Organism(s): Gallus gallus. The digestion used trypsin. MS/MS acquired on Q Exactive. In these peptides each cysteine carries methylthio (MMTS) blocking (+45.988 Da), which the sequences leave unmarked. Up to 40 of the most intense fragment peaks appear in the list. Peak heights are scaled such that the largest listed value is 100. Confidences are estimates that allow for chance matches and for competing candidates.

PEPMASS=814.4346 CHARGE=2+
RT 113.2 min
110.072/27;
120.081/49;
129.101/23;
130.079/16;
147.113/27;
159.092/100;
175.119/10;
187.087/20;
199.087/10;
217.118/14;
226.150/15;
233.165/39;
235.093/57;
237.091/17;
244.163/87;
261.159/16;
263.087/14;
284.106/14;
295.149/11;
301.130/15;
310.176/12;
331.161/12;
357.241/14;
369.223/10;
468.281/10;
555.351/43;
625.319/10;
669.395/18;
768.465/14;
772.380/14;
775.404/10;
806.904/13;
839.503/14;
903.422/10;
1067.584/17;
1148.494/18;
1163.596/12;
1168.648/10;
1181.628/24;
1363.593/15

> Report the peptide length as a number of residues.
Length: 14 residues.

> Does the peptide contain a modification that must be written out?
No, nothing to report.

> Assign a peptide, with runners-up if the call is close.
FLWNNNAVNPTLPK, 0.99

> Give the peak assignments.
{"immonium W": 159.092, "y2+": 244.163, "immonium F": 120.081, "y5+": 555.351, "a2+": 233.165, "y1+": 147.113, "y11+": 1181.628, "y1-H2O+": 129.101, "y6+": 669.395, "y10+": 1067.584, "b2+": 261.159, "WN internal": 301.130, "y8+": 839.503, "y7+": 768.465, "y11-H2O+": 1163.596}